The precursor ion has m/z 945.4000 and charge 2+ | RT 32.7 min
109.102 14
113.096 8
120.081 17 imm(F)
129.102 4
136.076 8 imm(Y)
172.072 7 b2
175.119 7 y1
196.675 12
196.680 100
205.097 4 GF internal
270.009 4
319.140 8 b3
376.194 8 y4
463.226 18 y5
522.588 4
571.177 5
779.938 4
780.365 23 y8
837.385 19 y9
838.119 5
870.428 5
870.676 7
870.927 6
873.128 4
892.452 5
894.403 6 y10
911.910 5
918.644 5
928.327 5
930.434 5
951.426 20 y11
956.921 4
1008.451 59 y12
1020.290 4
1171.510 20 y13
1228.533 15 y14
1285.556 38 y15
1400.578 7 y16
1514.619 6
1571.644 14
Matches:
#1 NGFGNDGGYGGGGPGYSGGSR | near certain
Mods: none | Molecular formula: C78H108N26O30 | Theoretical neutral mass: 1888.7725 Da | Error: +6.9 ppm | Bonds covered: 14 of 20 | Protein: Heterogeneous nuclear ribonucleoprotein A1 (HNRNPA1, P09651) | Residues: 245-265 | Taxon: Homo sapiens | Precursor neutral mass: 1888.785 Da | Residues whose order the peaks leave open: N1-G2, G4-N5, P14-Y16, G18-S20

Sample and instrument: The origin of the sample is Homo sapiens. Conditions of this sample: strain: HEK293; material: cells; fraction: 02. Fragment ions were generated by HCD.